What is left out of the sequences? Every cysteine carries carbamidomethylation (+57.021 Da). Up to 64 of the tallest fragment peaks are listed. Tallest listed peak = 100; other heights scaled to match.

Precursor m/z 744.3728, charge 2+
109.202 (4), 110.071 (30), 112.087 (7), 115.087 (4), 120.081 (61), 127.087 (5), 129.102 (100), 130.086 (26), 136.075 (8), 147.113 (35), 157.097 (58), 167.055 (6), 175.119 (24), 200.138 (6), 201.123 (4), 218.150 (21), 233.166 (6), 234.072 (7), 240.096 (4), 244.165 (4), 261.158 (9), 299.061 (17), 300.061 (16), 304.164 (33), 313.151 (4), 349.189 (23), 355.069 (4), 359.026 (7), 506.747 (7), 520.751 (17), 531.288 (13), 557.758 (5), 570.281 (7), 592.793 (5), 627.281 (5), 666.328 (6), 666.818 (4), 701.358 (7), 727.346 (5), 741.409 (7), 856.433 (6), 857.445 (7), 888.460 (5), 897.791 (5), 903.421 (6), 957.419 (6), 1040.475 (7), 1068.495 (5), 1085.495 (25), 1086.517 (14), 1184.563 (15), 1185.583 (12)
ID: (+43.01)-IFVNDDRHVMAK
Assignment confidence: 0.99
Molecular formula: C64H102N20O19S
Mass error: -2.7 ppm
Explained intensity: 70%
Bonds covered: 10 of 11
Source protein: Interleukin enhancer-binding factor 3 (ILF3, Q12906)
Protein positions: 6-17
Precursor neutral mass: 1486.731 Da
Stretches of unproven order: N4-D5
Identified fragments:
109.202 4 ?
110.071 30 immonium H
112.087 7 immonium R-NH3
115.087 4 ?
120.081 61 immonium F
127.087 5 ?
129.102 100 a1
130.086 26 y1-NH3
136.075 8 ?
147.113 35 y1
157.097 58 b1
167.055 6 ?
175.119 24 ?
200.138 6 y2-H2O
201.123 4 y2-NH3
218.150 21 y2
233.166 6 ?
234.072 7 ?
240.096 4 ?
244.165 4 ?
261.158 9 ?
299.061 17 ?
300.061 16 ?
304.164 33 b2
313.151 4 ?
349.189 23 y3
355.069 4 ?
359.026 7 ?
506.747 7 ?
520.751 17 b8++
531.288 13 ?
557.758 5 ?
570.281 7 b9++
592.793 5 y10++
627.281 5 b10-NH3++
666.328 6 y11++
666.818 4 ?
701.358 7 ?
727.346 5 ?
741.409 7 y6
856.433 6 y7
857.445 7 ?
888.460 5 ?
897.791 5 ?
903.421 6 b7
957.419 6 ?
1040.475 7 b8
1068.495 5 y9-NH3
1085.495 25 y9
1086.517 14 ?
1184.563 15 y10
1185.583 12 ?

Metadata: Derived from Homo sapiens. Experimental condition: material: lung tissue; clinical group: lung squamous cell carcinoma tumor; method: label-free LC-MS/MS, Q Exactive, basic reversed-phase fractionation; fraction: bRPLC fraction 03. The digestion used trypsin. Fragmentation mode: HCD.